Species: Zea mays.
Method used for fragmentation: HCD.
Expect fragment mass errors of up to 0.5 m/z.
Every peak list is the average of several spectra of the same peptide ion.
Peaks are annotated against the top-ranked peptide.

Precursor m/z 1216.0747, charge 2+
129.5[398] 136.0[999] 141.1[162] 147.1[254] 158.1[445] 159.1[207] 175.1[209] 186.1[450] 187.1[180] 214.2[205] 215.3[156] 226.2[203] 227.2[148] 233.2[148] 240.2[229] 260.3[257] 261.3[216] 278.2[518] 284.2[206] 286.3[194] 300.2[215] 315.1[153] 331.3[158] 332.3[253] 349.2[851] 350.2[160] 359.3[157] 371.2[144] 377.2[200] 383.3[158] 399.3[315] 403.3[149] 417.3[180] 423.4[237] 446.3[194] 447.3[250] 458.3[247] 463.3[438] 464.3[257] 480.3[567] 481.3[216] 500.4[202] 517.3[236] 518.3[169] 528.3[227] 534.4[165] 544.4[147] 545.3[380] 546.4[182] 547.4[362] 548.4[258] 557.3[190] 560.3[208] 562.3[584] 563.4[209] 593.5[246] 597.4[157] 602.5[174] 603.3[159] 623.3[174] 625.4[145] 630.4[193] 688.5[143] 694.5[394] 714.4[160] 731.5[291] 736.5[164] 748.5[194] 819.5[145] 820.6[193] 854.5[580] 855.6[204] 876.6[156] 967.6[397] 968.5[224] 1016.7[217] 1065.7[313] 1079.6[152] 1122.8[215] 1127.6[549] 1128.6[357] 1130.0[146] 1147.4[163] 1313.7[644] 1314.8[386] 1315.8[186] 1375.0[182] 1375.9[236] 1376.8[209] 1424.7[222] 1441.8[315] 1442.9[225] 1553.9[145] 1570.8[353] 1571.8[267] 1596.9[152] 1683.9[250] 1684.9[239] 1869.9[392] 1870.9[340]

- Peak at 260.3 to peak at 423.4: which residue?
  They sit 163.1 apart, and that matches tyrosine (Y) (residue mass 163.1).

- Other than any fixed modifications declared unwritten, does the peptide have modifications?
  Yes, the following: carbamidomethylation on C12 and carbamidomethylation on C14.

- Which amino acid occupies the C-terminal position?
  K, lysine.

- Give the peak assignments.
  * 147.1 = y1 +K
* 260.3 = y2 +L
* 423.4 = y3 +Y
* 480.3 = y4 +G
* 593.5 = y5 +L
* 694.5 = y6 +T
* 854.5 = y7 +C[Carbamidomethyl]
* 967.6 = y8 +L
* 1127.6 = y9 +C[Carbamidomethyl]
* 1313.7 = y10 +W
* 1441.8 = y11 +Q
* 1570.8 = y12 +E
* 1683.9 = y13 +L
* 1869.9 = y15 +GE
* 186.1 = b2 +NA
* 349.2 = b3 +Y
* 463.3 = b4 +N
* 562.3 = b5 +V
* 748.5 = b7 +GE
* 1424.7 = y11-NH3
* 332.3 = b3-NH3
* 544.4 = b5-H2O
* 545.3 = b5-NH3
* 158.1 = a2
* 534.4 = a5
* 136.0 = Imm-Y
* 350.2 = b3 M+1
* 481.3 = y4 M+1
* 546.4 = b5-NH3 M+1
* 563.4 = b5 M+1
* 855.6 = y7 M+1
* 968.5 = y8 M+1
* 1128.6 = y9 M+1
* 1314.8 = y10 M+1
* 1442.9 = y11 M+1
* 1571.8 = y12 M+1
* 1684.9 = y13 M+1
* 1870.9 = y15 M+1

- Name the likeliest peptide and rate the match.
  1) NAYNVGELEQWC[Carbamidomethyl]LC[Carbamidomethyl]TLGYLK (prob. 99%)

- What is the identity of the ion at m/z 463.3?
  The signal at m/z 463.3 corresponds to b4, namely the first 4 residues (NAYN), charge 1+.

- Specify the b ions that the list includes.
  b2, b3, b4, b5 and b7.

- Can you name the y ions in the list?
  y1, y2, y3, y4, y5, y6, y7, y8, y9, y10, y11, y12, y13 and y15.

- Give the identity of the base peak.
  The peak at m/z 136.0 is assigned to Imm-Y, which represents the immonium ion of tyrosine.